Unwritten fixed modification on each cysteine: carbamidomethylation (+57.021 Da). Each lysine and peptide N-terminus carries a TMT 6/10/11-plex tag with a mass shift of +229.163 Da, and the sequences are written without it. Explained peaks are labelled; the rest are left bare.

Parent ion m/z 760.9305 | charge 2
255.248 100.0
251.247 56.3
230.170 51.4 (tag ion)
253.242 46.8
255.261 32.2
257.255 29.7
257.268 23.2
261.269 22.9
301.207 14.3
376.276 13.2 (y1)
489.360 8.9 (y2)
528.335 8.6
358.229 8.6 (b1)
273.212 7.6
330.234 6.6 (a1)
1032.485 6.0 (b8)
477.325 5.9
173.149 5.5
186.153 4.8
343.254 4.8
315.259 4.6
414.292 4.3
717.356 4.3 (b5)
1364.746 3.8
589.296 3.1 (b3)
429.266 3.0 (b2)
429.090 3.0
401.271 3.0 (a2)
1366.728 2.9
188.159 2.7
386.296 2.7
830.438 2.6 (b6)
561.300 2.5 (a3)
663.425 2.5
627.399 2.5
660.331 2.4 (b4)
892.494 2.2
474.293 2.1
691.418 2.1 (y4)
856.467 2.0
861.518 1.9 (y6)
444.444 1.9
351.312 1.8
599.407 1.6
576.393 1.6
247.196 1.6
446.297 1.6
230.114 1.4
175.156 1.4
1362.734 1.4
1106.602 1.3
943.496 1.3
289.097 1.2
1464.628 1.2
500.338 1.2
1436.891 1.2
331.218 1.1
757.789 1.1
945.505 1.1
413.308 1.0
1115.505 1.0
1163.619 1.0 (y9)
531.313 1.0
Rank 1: QACAGLSDIK - 90%
PTMs: only the fixed ones | Formula: C59[13C]8H115N15[15N]2O20S | Mass error: +2.0 ppm | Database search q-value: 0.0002 | Precursor neutral mass: 1519.846 Da

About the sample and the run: The biological source of the sample is Cyprinodon variegatus. Experimental condition: run type: fraction series; material: liver; sex: male; TMT mix: 5 ethinyl estradiol 100 ng/L pools and 5 solvent control (DMSO) pools; time: 7 days exposure. Protein cleavage by trypsin. Instrument of acquisition: LTQ Orbitrap Elite.